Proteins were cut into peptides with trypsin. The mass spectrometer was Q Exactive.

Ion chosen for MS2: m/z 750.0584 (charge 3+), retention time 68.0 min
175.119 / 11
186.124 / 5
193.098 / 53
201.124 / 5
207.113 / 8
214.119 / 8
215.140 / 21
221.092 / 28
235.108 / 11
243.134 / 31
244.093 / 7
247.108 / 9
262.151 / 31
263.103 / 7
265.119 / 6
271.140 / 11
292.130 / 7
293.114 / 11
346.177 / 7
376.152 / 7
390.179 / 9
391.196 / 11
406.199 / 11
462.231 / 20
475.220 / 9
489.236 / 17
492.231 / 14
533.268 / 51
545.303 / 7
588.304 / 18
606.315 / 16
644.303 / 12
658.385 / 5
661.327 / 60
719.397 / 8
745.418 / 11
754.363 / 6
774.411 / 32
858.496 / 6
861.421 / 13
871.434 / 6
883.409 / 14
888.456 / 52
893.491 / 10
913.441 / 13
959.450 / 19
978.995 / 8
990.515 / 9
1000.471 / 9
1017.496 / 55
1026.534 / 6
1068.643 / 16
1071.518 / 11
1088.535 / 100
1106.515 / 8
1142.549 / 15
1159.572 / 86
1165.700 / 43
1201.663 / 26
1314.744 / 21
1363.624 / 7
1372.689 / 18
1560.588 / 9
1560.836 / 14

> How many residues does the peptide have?
Number of residues: 21.

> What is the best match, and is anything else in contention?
{"LEYTVIGVDVAAENLQAAESR": "98%"}

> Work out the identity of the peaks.
- y1, 175.119
- y2, 262.151
- y3, 391.196
- y4, 462.231
- y5, 533.268
- y6, 661.327
- y7, 774.411
- y8, 888.456
- y9, 1017.496
- y10, 1088.535
- y11, 1159.572
- b2, 243.134
- b3, 406.199
- b5, 606.315
- b6, 719.397
- b9, 990.515
- y6-NH3, 644.303
- y8-NH3, 871.434
- y9-NH3, 1000.471
- y10-NH3, 1071.518
- y11-NH3, 1142.549
- b4-H2O, 489.236
- b5-H2O, 588.304
- a2, 215.140
- int. TV, 201.124
- int. EN, 244.093
- int. YT-H2O, 247.108
- int. YT, 265.119
- int. QAA, 271.140
- int. EY, 293.114

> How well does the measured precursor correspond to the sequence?
We calculate m/z 750.0534, so the error is +6.7 ppm.

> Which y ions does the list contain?
y1, y2, y3, y4, y5, y6, y7, y8, y9, y10 and y11.